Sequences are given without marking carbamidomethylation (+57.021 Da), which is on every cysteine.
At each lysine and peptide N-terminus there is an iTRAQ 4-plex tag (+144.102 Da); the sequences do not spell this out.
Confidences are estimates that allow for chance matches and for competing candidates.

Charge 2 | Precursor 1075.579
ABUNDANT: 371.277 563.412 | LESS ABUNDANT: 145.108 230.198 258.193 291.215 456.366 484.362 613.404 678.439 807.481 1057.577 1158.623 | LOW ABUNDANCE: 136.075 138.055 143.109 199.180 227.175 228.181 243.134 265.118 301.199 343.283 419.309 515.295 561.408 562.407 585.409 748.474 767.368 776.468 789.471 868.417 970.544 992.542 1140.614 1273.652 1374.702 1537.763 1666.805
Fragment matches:
291.215  y(1)
563.412  y(2)
678.439  y(3)
807.481  y(4)
970.544  y(5)
1057.577  y(6)
1158.623  y(7)
1273.652  y(8)
1374.702  y(9)
1537.763  y(10)
1666.805  y(11)
258.193  b(1)
371.277  b(2)
484.362  b(3)
613.404  b(4)
776.468  b(5)
992.542  b(7)
789.471  y(4)-H2O
1140.614  y(7)-H2O
230.198  a(1)
343.283  a(2)
456.366  a(3)
585.409  a(4)
748.474  a(5)
199.180  LL-CO internal
227.175  LL internal
243.134  LE internal
265.118  YT internal
136.075  imm(Y)
145.108  intact tag
Ranked matches: {"LLLEYTDTSYEDKK": "secure"}
Formula: C89[13C]9H156N19[15N]3O31; Calculated monoisotopic mass: 2149.1520 Da; Intensity explained: 91%; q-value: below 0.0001

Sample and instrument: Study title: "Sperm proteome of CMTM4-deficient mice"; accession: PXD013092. Species sampled: Mus musculus. Experimental condition: material: sperm; itraq mix: Cmtm4 knockout and wild type. Protease: trypsin. Measured on Q Exactive.